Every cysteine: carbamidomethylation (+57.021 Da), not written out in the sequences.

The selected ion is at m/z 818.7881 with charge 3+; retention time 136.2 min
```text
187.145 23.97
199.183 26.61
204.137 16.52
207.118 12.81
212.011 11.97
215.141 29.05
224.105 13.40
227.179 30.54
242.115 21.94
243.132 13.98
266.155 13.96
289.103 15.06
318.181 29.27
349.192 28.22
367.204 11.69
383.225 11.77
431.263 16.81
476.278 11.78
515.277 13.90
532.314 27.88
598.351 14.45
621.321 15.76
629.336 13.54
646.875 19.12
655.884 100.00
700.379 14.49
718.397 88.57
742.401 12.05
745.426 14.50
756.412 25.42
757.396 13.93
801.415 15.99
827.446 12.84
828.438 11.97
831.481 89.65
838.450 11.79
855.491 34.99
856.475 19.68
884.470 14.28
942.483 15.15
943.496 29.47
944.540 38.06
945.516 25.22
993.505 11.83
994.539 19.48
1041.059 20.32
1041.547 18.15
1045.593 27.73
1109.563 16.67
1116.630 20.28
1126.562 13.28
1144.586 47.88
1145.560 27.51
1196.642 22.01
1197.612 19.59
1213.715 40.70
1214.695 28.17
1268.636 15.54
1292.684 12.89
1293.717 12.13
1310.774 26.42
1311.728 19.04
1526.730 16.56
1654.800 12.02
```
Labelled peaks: 204.137 y2 +GK, 318.181 y3 +N, 431.263 y4 +L, 532.314 y5 +T, 718.397 y6 +W, 831.481 y7 +I, 944.540 y8 +I, 1045.593 y9 +T, 1116.630 y10 +A, 1213.715 y11 +P, 1310.774 y12 +P, 655.884 y12^2, 227.179 b2 +LL, 756.412 b6, 855.491 b7 +V, 1144.586 b10 +SSD, 515.277 y5-17, 700.379 y6-18, 598.351 y11-18^2, 1293.717 y12-17, 646.875 y12-18^2, 838.450 b7-17, 1126.562 b10-18, 199.183 a2, 187.145 internal TI-28, 215.141 internal TI, 266.155 internal PPA, 367.204 internal PPAT
Proposed peptide: LLLQCQVSSDPPATIIWTLNGK
Confidence in the match: 0.99
Alternatives: none
Modified residues: only the fixed ones | Monoisotopic mass: 2453.2988 Da | Mass error: +17.8 ppm | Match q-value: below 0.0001 | From protein: Myosin light chain kinase, smooth muscle (MYLK, Q15746) | Species: Homo sapiens | Order not shown by the fragments: L3-Q6, S8-D10, G21-K22

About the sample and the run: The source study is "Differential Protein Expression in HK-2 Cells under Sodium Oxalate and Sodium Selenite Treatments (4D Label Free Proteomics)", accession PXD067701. The specimen is from Homo sapiens. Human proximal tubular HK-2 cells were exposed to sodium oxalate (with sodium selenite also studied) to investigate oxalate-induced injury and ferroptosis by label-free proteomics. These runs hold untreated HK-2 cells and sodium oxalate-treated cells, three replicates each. Cleaved with trypsin. The instrument in this experiment was Q Exactive; ions were fragmented by HCD.